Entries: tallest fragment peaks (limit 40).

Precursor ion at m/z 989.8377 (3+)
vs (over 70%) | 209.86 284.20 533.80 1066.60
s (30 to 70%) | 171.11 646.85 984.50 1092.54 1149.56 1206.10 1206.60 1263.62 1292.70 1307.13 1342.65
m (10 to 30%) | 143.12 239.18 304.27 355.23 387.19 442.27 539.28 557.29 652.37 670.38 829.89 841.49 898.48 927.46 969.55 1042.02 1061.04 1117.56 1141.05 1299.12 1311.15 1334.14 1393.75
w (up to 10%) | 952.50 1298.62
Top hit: GLLASDLNTDGDM(+15.99)RVTPEPGAGPTQGLLR
Reliability: 0.99
Theoretical neutral mass: 2966.4767 Da
Precursor error: +4.9 ppm
Explained intensity: 88%
Bond coverage: 16 of 28
Organism: Homo sapiens
Measured neutral mass: 2966.491 Da
What each peak is: 143.12 -> a2, 171.11 -> b2, 284.20 -> b3, 355.23 -> b4, 387.19 -> int. LASD, 442.27 -> b5, 533.80 -> y11^2, 539.28 -> b6-H2O, 557.29 -> b6, 646.85 -> y13^2, 652.37 -> b7-H2O, 670.38 -> b7, 829.89 -> b16-NH3^2, 841.49 -> y8, 898.48 -> y17^2, 952.50 -> y19-CH4SO^2, 969.55 -> y10, 984.50 -> y19^2, 1042.02 -> y20^2, 1066.60 -> y11, 1092.54 -> y21^2, 1117.56 -> y22-CH4SO^2, 1141.05 -> b23^2, 1149.56 -> y22^2, 1206.10 -> y23^2, 1206.60 -> y23^2 M+1, 1263.62 -> y24^2, 1292.70 -> y13, 1298.62 -> y25-NH3^2, 1299.12 -> y25-NH3^2 M+1, 1307.13 -> y25^2, 1334.14 -> y26-NH3^2, 1342.65 -> y26^2, 1393.75 -> y14

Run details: Species: Homo sapiens. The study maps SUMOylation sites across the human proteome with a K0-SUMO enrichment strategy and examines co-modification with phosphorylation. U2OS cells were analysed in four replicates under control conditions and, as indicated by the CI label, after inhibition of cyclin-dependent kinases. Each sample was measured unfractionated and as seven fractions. Sample details: strain: U2OS; material: cells; extract: SUMO-modified peptides enriched; method: Q Exactive HF, fractionated; fraction: fraction 4. Digested with trypsin. For these spectra the fragmentation method was HCD.